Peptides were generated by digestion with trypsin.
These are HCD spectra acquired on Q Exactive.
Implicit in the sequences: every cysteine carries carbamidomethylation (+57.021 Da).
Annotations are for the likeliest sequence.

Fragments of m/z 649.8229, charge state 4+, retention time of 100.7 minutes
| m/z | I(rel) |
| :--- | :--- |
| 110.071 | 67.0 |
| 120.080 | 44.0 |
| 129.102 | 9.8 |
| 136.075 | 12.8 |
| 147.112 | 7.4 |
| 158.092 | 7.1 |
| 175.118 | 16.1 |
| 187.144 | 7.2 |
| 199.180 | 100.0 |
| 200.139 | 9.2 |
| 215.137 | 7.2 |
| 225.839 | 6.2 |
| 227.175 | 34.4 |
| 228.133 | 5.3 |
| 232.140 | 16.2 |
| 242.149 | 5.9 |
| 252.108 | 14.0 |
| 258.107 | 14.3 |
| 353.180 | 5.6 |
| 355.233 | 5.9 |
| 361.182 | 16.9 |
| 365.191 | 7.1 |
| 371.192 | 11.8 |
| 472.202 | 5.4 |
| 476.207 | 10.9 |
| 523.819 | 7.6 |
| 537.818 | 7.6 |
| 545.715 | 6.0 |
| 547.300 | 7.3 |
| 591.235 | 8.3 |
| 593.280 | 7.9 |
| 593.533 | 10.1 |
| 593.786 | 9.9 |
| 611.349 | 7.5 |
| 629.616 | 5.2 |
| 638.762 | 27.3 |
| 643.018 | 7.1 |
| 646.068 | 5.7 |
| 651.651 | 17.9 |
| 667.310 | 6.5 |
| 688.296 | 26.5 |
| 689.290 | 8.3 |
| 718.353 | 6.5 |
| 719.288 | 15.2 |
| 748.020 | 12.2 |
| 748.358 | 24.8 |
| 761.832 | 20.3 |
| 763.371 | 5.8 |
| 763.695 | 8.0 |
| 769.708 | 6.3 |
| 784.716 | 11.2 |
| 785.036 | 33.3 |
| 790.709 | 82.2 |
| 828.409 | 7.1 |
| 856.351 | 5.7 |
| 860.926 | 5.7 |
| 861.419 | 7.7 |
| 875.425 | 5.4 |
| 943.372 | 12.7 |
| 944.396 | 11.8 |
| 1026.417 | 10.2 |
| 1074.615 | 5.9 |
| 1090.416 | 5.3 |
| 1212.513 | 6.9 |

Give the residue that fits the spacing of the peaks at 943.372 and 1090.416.
Here the gap is 147.044, a match for methionine (M) with oxidation with its residue mass of 147.035.

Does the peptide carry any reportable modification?
Yes, the peptide carries oxidation on M14.

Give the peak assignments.
175.118: y1 +R, 232.140: y2 +G, 361.182: y3 +E, 476.207: y4 +D, 591.235: y5 +D, 719.288: y6 +Q, 856.351: y7 +H, 943.372: y8 +S, 1090.416: y9 +M(ox), 545.715: y9++, 638.762: y11++ +SV, 688.296: y12++ +V, 761.832: y13++ +F, 629.616: y16+++ +HNL, 667.310: y17+++ +I, 748.020: y19+++ +EL, 790.709: y20+++ +Q, 593.280: y20++++, 828.409: y21+++ +I, 227.175: b2 +LI, 355.233: b3 +Q, 1074.615: b9, 537.818: b9++, 611.349: b10++ +F, 158.092: y1-NH3, 1026.417: y9-CH4SO, 1212.513: y11-CH4SO, 199.180: a2, 200.139: int. NL-CO, 228.133: int. NL, 242.149: int. IQ, 252.108: int. HN, 258.107: int. QE, 353.180: int. IQE-H2O, 365.191: int. IHN, 371.192: int. IQE, 110.071: H immonium, 120.080: F immonium, 593.533: y20++++ M+1, 593.786: y20++++ M+2, 748.358: y19+++ M+1

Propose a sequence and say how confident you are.
LIQELIHNLFVSVM(ox)SHQDDEGR (0.99)